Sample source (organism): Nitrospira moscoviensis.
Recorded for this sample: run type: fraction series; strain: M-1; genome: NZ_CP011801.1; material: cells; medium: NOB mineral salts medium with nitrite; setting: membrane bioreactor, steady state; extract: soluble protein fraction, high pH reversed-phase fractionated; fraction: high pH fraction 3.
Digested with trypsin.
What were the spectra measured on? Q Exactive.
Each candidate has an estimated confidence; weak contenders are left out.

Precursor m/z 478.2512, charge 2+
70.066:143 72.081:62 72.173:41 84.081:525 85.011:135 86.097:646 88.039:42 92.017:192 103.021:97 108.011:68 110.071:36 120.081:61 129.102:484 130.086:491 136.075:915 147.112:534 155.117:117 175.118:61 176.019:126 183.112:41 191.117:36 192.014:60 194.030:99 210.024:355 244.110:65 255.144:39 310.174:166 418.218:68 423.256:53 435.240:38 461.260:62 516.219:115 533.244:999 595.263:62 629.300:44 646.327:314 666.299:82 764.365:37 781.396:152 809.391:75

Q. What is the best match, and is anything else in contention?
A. RFNDLYK
Confidence in the match: 95%

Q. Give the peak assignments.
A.
b4	533.24
Imm-Y	136.08
Imm-L/I	86.10
y1	147.11
Imm-K-NH3	84.08
y1-NH3	130.09
y1-H2O	129.10
b5	646.33
y2	310.17
a6	781.40
b4-NH3	516.22
b6	809.39
b3	418.22
Imm-F	120.08
y3	423.26
b5-NH3	629.30
Imm-D	88.04